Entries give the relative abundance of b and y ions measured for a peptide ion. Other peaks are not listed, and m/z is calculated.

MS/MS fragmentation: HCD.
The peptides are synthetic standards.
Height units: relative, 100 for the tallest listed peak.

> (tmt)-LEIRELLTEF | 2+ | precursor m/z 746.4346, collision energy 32
	166.086/4% y1
	295.129/3% y2
	343.254/8% b1
	396.177/3% y3
	435.766/8% b5 2+
	472.297/19% b2
	492.308/7% b6 2+
	509.261/2% y4
	548.850/19% b7 2+
	585.381/10% b3
	599.374/20% b8 2+
	663.895/100% b9 2+
	741.482/2% b4
	870.525/3% b5
	907.488/4% y7
	983.609/3% b6
	1020.572/31% y8
	1096.693/10% b7
	1149.615/18% y9
	1197.740/5% b8
	1326.783/4% b9

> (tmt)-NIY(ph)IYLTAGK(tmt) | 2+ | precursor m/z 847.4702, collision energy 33
	344.213/97% b1
	376.276/36% y1
	433.297/74% y2
	457.297/73% b2
	504.334/68% y3
	605.382/100% y4
	700.327/58% b3
	718.466/51% y5
	813.411/54% b4
	881.529/76% y6
	976.474/54% b5
	994.613/38% y7
	1089.558/36% b6
	1190.606/9% b7
	1237.643/36% y8
	1261.643/7% b8
	1318.665/11% b9
	1350.727/24% y9

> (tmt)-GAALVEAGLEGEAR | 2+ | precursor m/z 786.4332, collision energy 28
	175.119/35% y1
	246.156/100% y2
	287.192/16% b1
	358.229/33% b2
	375.199/2% y3
	429.266/46% b3
	432.220/62% y4
	542.350/49% b4
	561.263/4% y5
	641.418/40% b5
	674.347/3% y6
	731.368/14% y7
	770.461/50% b6
	802.405/40% y8
	841.498/18% b7
	898.520/15% b8
	931.448/19% y9
	1011.604/10% b9
	1030.516/18% y10
	1140.646/19% b10
	1143.600/10% y11
	1214.638/9% y12
	1285.675/4% y13
	1326.710/16% b12
	1397.747/5% b13

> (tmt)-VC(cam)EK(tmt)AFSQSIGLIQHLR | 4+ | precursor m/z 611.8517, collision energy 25
	418.759/33% y7 2+
	425.262/17% y3
	523.807/17% b5 2+
	553.320/50% y4
	597.341/50% b6 2+
	640.857/17% b7 2+
	666.405/33% y5
	704.887/33% b8 2+
	748.403/100% b9 2+
	804.945/17% b10 2+
	833.455/83% b11 2+
	836.510/83% y7
	889.997/50% b12 2+

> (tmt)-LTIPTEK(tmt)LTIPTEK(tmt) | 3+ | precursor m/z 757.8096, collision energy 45
	343.254/60% b1
	376.276/32% y1
	444.302/100% b2
	505.318/18% y2
	557.386/43% b3
	606.366/13% y3
	621.397/16% b7 2+
	654.439/1% b4
	677.939/9% b8 2+
	694.450/2% y8 2+
	703.419/96% y4
	728.463/8% b9 2+
	755.486/5% b5
	758.971/1% y9 2+
	785.005/1% b10 2+
	809.495/2% y10 2+
	816.503/10% y5
	858.021/5% y11 2+
	884.529/9% b6
	917.551/7% y6
	1030.635/3% y7
	1241.787/2% b7

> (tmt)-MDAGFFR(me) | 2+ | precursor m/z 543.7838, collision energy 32
	189.135/87% y1
	336.203/5% y2
	361.211/21% b1
	476.238/93% b2
	483.271/2% y3
	540.293/11% y4
	547.275/11% b3
	604.296/39% b4
	611.330/100% y5
	726.357/25% y6
	751.365/82% b5
	898.433/37% b6

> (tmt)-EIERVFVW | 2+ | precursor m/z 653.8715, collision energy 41
	205.097/59% y1
	304.166/18% y2
	359.213/74% b1
	379.224/97% b4 2+
	428.758/21% b5 2+
	472.297/100% b2
	502.292/53% b6 2+
	551.827/15% b7 2+
	601.339/88% b3
	706.404/47% y5
	757.441/12% b4
	835.446/18% y6
	856.509/9% b5
	948.530/79% y7
	1003.577/18% b6

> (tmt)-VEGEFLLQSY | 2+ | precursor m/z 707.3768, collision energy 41
	182.081/16% y1
	269.113/7% y2
	329.239/10% b1
	458.281/10% b2
	515.303/6% b3
	644.345/80% b4
	791.414/100% b5
	904.498/42% b6
	1017.582/6% b7

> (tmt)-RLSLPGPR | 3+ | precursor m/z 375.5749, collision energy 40
	175.119/40% y1
	193.639/34% b1 2+
	213.627/15% y4 2+
	250.181/8% b2 2+
	272.172/14% y2
	293.697/31% b3 2+
	329.193/42% y3
	350.239/15% b4 2+
	386.271/8% b1
	398.766/17% b5 2+
	426.246/100% y4
	427.276/19% b6 2+
	499.355/4% b2
	539.330/9% y5
	586.387/10% b3
	626.362/12% y6
	699.471/10% b4
	739.446/10% y7
	853.546/1% b6

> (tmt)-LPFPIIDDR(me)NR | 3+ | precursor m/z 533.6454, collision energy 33
	175.119/5% y1
	230.143/43% y3 2+
	287.656/100% y4 2+
	289.162/2% y2
	343.254/40% b1
	345.170/3% y5 2+
	401.712/3% y6 2+
	440.307/2% b2
	459.279/5% y3
	506.780/14% y8 2+
	574.306/3% y4
	580.315/2% y9 2+
	587.375/55% b3
	628.841/43% y10 2+
	655.887/1% b9 2+
	689.333/3% y5
	712.909/3% b10 2+
	797.512/9% b5
	802.417/2% y6
	1025.623/14% b7
	1140.650/5% b8

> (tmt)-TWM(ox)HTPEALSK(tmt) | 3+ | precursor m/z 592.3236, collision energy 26
	376.276/9% y1
	401.199/31% b4 2+
	437.266/75% y6 2+
	451.723/100% b5 2+
	463.308/32% y2
	487.790/11% y7 2+
	500.250/1% b6 2+
	517.297/2% b2
	556.319/3% y8 2+
	564.771/12% b7 2+
	576.392/18% y3
	600.289/14% b8 2+
	647.429/20% y4
	656.831/7% b9 2+
	664.333/7% b3
	700.348/1% b10 2+
	776.472/6% y5
	801.392/8% b4
	873.524/63% y6
	902.439/20% b5
	974.572/2% y7

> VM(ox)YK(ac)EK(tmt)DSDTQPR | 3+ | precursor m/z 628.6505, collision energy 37
	175.119/13% y1
	247.111/65% b2
	272.172/34% y2
	400.230/9% y3
	410.174/5% b3
	501.278/100% y4
	588.315/48% y8 2+
	616.305/13% y5
	652.836/72% y9 2+
	703.337/47% y6
	737.889/44% y10 2+
	818.364/25% y7
	819.420/70% y11 2+

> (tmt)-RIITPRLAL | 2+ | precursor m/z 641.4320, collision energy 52
	132.102/40% y1
	203.139/31% y2
	357.247/11% b4 2+
	386.271/100% b1
	405.774/10% b5 2+
	483.824/9% b6 2+
	499.355/21% b2
	569.377/29% y5
	612.439/16% b3
	670.425/19% y6
	713.487/16% b4
	783.509/30% y7
	810.540/17% b5
	896.593/13% y8

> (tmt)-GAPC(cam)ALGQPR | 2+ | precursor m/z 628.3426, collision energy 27
	175.119/10% y1
	272.172/22% y2
	287.192/18% b1
	358.229/100% b2
	449.732/8% y8 2+
	457.252/8% y4
	570.336/9% y5
	615.312/8% b4
	641.373/6% y6
	686.349/22% b5
	799.433/14% b6
	856.455/7% b7
	898.456/49% y8
	969.493/5% y9
	984.513/34% b8